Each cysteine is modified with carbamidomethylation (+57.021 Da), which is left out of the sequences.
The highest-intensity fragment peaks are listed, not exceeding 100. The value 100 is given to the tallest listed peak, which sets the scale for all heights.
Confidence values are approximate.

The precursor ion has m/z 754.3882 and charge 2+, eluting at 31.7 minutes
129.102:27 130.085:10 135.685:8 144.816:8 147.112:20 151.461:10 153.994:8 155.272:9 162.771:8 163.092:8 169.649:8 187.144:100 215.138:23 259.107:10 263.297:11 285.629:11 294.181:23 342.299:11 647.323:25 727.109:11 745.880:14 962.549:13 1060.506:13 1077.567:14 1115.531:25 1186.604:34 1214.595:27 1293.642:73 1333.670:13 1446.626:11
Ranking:
1) TISEDVARENVFK (confidence 99%)
Chemical formula: C65H106N18O23 | Precursor mass error: -4.0 ppm | Share of listed intensity explained: 71% | Bond coverage: 5 of 12 | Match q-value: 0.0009 | Species: Flavobacterium johnsoniae | Order taken from the database: T1-I2, S3-E4, D5-N10
Matched peaks: y1+ +K = 147.112; y2+ +F = 294.181; y9+ = 1077.567; y11+ +SE = 1293.642; y11++ = 647.323; b2+ +TI = 215.138; b10+ = 1115.531; b11+ +V = 1214.595; y1-H2O+ = 129.102; y1-NH3+ = 130.085; a2+ = 187.144; a11+ = 1186.604; prec-NH3++ = 745.880

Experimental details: Origin (species): Flavobacterium johnsoniae UW101. The sample: strain: UW101; extract: SDS-PAGE gel bands, trypsin digest. Digestion protease: trypsin. The mass spectrometer was Orbitrap Fusion Lumos.